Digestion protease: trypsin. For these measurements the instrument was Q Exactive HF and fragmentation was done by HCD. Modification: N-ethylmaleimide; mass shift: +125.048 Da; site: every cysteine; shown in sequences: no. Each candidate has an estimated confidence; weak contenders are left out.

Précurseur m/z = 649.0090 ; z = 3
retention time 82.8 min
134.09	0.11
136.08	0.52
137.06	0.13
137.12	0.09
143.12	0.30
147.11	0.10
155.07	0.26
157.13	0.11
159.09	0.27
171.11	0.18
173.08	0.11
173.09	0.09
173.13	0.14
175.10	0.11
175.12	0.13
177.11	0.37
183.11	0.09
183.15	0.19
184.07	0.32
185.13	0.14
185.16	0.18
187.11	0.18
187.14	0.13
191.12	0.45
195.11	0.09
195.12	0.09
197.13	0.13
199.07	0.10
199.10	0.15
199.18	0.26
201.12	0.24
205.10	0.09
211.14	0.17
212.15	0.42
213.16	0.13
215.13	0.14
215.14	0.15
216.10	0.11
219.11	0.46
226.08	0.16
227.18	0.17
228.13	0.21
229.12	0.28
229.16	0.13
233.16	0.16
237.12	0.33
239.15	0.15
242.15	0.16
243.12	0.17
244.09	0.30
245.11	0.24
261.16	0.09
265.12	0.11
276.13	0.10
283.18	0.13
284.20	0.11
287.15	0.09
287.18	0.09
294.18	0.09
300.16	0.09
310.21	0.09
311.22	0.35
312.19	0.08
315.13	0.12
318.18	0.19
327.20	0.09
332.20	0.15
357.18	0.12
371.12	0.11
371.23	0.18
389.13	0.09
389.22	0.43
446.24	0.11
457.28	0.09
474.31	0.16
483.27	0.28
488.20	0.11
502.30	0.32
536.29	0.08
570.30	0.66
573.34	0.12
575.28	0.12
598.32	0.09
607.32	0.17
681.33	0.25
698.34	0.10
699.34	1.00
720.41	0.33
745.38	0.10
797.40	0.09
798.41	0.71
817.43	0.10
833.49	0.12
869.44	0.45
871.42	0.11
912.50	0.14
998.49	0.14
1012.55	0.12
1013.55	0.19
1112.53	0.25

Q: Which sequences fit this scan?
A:
- FALGIFAINEAVESGDVGK[Label:13C(6)15N(2)], 0.99

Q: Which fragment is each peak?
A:
m/z 699.34: y7
m/z 798.41: y8
m/z 570.30: y6
m/z 219.11: b2
m/z 191.12: a2
m/z 869.44: y9
m/z 389.22: b4
m/z 212.15: y2
m/z 311.22: y3
m/z 720.41: b7
m/z 502.30: b5
m/z 483.27: y5
m/z 1112.53: y11
m/z 681.33: y7-H2O
m/z 318.18: internal GIF
m/z 474.31: a5
m/z 242.15: internal ALG
m/z 332.20: b3
m/z 998.49: y10
m/z 833.49: b8
m/z 315.13: internal NEA
m/z 357.18: internal INE
m/z 284.20: internal LGI
m/z 446.24: internal FAIN
m/z 137.12: y1-H2O
m/z 389.13: internal ESGD
m/z 195.12: y2-NH3
m/z 300.16: internal EAV